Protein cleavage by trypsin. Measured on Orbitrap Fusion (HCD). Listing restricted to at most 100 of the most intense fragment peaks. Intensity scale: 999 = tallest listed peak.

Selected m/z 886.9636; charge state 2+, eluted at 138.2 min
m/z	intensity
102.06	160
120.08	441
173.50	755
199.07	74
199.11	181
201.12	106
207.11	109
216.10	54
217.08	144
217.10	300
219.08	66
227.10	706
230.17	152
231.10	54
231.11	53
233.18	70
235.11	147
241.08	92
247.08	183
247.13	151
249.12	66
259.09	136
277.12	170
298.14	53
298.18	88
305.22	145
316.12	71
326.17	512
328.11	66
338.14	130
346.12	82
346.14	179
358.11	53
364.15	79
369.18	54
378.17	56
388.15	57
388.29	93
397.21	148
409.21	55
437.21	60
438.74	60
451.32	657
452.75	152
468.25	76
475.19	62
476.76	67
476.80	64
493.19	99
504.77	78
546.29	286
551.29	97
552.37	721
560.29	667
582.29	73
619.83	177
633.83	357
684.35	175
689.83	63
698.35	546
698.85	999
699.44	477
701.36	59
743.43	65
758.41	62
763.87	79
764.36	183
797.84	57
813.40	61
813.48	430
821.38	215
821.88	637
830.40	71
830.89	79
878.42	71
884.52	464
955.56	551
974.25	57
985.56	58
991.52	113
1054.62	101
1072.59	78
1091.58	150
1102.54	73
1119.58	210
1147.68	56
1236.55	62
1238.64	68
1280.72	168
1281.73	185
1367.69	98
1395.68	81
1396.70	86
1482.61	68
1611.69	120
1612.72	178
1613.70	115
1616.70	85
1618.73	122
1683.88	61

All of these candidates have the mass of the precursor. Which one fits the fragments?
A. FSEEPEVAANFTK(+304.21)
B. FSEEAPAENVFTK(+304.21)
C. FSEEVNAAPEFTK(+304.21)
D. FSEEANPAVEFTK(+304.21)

Which one? A, FSEEPEVAANFTK(+304.21). For the b and y ions, the match counts are 11 for A, 7 for B, 7 for C and 7 for D.

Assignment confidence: 0.90
Fragment matches:
102.06 Imm-E
120.08 Imm-F
207.11 a2
217.10 b2-18
235.11 b2
305.22 intact tag
326.17 internal PEV
346.14 b3-18
364.15 b3
397.21 internal PEVA
451.32 y1
468.25 internal PEVAA
475.19 b4-18
493.19 b4
552.37 y2
582.29 internal PEVAAN
699.44 y3
813.48 y4
884.52 y5
955.56 y6
1054.62 y7
1280.72 y9
1281.73 y9 isotope